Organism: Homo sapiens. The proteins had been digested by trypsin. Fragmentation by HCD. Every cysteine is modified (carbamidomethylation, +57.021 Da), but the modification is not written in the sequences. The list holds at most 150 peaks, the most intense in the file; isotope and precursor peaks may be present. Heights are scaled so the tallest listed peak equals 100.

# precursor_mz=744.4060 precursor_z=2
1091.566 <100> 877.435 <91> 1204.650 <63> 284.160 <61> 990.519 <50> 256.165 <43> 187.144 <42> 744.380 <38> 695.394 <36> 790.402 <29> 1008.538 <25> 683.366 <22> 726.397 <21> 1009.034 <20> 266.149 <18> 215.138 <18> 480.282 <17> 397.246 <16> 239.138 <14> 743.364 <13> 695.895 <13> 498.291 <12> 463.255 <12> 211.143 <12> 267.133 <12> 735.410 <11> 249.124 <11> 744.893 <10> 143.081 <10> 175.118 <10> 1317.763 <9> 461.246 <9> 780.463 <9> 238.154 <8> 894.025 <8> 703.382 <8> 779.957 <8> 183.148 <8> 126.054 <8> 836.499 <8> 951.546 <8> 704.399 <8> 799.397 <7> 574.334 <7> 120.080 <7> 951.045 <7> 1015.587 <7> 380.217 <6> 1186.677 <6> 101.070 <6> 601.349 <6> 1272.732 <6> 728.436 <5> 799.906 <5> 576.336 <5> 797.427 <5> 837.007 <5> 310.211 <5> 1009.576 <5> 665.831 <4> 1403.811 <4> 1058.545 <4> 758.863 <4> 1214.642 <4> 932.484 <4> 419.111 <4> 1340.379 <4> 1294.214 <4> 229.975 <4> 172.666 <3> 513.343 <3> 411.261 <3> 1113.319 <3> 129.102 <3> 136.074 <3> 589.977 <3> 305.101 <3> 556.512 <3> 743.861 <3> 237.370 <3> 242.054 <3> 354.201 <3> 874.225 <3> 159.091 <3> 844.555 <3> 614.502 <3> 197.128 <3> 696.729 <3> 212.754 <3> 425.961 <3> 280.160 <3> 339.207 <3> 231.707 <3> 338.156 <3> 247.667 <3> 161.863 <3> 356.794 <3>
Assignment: (ac)-QLLTLSSELSQAR
Probability correct: 99%
Next best: none found
PTMs: acetylation on the N-terminus; Chemical formula: C63H110N18O23; Calculated monoisotopic mass: 1486.7991 Da; Explained intensity: 53%; Cleavages seen: 8 of 12; Order not shown by the fragments: Q1-L2, S7-E8, S10-A12
Matched peaks: 1091.566 (y10), 877.435 (y8), 1204.650 (y11), 284.160 (b2), 990.519 (y9), 256.165 (a2), 187.144 (int LT-CO), 790.402 (y7), 266.149 (b2-H2O), 215.138 (int LT), 480.282 (b4-H2O), 397.246 (b3), 498.291 (b4), 267.133 (b2-NH3), 143.081 (a1), 175.118 (y1), 461.246 (y4), 574.334 (y5), 380.217 (b3-NH3), 101.070 (imm. Q), 197.128 (int LT-H2O)